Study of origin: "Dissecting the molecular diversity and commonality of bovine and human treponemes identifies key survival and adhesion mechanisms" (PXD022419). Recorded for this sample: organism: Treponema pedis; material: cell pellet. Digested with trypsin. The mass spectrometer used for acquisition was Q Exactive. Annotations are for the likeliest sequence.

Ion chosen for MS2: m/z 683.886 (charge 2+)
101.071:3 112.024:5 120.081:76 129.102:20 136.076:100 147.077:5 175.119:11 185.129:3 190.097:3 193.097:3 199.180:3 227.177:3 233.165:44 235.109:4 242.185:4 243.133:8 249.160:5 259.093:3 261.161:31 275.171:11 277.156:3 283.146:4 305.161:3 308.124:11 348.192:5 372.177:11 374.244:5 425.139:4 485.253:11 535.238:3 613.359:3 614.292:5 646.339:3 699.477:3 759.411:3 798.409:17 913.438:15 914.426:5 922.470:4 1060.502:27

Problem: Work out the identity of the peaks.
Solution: Imm-Q (101.071), Imm-F (120.081), Imm-Y (136.076), y1 (147.077), int LA (185.129), int LL-CO (199.180), int LL (227.177), a2 (233.165), int AY (235.109), int LK (242.185), int LE (243.133), int YL-CO (249.160), int EE (259.093), b2 (261.161), y2 (275.171), int YL (277.156), int LAY (348.192), int LEE (372.177), b3 (374.244), int YLEE (535.238), y5 (646.339)

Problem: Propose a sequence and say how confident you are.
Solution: FLLAYLEELKQ - near certain
Likely co-fragmented peptide: SGYFDIAEYFR (2+, m/z 684.32): y1 (175.119), b3 (308.124), y3 (485.253), y4 (614.292), y6 (798.409), y7 (913.438), y8 (1060.502)